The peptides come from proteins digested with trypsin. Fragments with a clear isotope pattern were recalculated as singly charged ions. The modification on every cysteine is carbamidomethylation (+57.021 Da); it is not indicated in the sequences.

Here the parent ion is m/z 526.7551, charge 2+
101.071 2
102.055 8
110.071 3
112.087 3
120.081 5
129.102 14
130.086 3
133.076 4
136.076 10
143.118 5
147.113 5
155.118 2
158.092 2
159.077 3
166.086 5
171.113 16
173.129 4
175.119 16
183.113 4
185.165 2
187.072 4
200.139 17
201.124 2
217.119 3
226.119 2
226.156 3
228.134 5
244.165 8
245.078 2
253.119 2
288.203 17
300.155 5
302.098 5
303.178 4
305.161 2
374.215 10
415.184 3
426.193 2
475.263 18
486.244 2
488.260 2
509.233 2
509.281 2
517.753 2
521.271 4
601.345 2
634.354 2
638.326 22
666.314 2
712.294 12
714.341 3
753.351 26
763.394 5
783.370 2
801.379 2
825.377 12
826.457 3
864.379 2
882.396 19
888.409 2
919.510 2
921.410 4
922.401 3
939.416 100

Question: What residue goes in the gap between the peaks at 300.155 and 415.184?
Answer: A gap of 115.029 fits aspartate (D), residue mass 115.027.

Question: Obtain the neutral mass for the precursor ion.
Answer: Result 1051.496 Da; calc: (m/z − 1.00728) × 2.

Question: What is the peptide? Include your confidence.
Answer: IGEDYTAQR
How sure: 0.99

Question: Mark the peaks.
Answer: y8 (939.416); y6 (753.351); y5 (638.326); y7 (882.396); y4 (475.263); b2 (171.113); y1 (175.119); y3 (374.215); Imm-Y (136.076); Imm-E (102.055); a2 (143.118); b3 (300.155); GED internal (302.098); GE internal (187.072); y8-H2O (921.410); y2 (303.178); Imm-R-NH3 (112.087); b4 (415.184); GE-CO internal (159.077); Imm-Q (101.071); y1-NH3 (158.092); precursor-H2O^2+ (517.753); y7-H2O (864.379); ED internal (245.078)

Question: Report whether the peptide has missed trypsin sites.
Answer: Missed cleavages: none.